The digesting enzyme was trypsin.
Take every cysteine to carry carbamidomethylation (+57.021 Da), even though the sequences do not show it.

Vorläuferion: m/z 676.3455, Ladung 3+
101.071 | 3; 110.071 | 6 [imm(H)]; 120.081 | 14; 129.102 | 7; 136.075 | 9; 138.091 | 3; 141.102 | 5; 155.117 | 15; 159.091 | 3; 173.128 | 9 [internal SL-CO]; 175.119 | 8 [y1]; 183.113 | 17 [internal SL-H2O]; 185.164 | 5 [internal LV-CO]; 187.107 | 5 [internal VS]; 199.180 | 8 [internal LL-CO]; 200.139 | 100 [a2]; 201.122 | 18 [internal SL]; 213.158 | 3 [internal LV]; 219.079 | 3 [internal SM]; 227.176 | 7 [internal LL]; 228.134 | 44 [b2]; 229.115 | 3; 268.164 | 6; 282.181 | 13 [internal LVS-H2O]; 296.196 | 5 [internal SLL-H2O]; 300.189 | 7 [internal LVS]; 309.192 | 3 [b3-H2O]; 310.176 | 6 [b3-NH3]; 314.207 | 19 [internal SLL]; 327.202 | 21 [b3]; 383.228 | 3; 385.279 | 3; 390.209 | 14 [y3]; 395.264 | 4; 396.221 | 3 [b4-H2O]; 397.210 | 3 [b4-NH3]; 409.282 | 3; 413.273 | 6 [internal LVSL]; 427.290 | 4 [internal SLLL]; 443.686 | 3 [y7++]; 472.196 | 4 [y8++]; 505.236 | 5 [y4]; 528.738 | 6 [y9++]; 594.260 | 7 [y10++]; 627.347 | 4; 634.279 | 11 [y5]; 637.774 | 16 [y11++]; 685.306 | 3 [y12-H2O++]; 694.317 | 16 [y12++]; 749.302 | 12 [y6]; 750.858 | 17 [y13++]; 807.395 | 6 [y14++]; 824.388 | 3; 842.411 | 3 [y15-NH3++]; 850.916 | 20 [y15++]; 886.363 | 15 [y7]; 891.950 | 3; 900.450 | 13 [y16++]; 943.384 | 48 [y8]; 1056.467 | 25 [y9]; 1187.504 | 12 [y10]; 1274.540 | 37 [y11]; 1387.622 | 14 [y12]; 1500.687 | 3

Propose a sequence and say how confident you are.
NLVSLLLSMLGHDEDNTR, 0.99

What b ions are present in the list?
b2 and b3.

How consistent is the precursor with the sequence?
Referenced to the computed m/z of 676.3457, the error is -0.3 ppm.